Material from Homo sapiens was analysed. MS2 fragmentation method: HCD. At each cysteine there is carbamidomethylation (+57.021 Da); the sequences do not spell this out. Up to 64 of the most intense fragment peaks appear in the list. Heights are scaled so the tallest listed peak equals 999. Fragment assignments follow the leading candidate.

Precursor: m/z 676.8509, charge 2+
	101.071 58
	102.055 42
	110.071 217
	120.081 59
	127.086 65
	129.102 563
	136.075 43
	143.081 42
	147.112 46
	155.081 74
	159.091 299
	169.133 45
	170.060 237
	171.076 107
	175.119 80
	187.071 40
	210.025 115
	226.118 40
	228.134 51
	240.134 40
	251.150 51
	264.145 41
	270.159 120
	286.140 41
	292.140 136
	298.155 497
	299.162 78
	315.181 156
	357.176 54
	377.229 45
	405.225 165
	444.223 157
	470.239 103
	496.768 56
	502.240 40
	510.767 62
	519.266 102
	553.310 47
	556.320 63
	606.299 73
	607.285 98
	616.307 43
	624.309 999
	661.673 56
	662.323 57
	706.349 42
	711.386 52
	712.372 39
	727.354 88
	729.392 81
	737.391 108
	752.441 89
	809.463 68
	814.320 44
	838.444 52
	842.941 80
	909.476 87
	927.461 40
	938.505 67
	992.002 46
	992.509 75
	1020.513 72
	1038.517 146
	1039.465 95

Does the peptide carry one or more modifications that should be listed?
Negative.

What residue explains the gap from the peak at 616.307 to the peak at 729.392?
The spacing comes out at 113.085. That corresponds to leucine or isoleucine (L/I), residue mass 113.084.

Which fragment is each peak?
102.06 (Imm-E), 110.07 (Imm-H), 127.09 (internal-PG-CO), 155.08 (internal-PG), 159.09 (Imm-W), 228.13 (internal-LN), 251.15 (internal-HL), 292.14 (internal-PGH), 298.16 (b2-NH3), 315.18 (b2), 405.23 (internal-IPGH), 444.22 (b3), 470.24 (y4), 510.77 (b9++), 519.27 (internal-PGHLN), 606.30 (y6-H2O), 607.29 (y6-NH3), 616.31 (b5), 624.31 (y6), 711.39 (b6-H2O), 712.37 (b6-NH3), 729.39 (b6), 737.39 (y7), 838.44 (y8), 909.48 (y9), 1020.51 (b9), 1038.52 (y10)

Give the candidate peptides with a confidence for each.
WKEATIPGHLNS
Confidence: near certain

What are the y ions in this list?
y4, y6, y7, y8, y9 and y10.

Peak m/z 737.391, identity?
The peak at m/z 737.391 comes from y7, that is, the last 7 residues (IPGHLNS), charge 1+.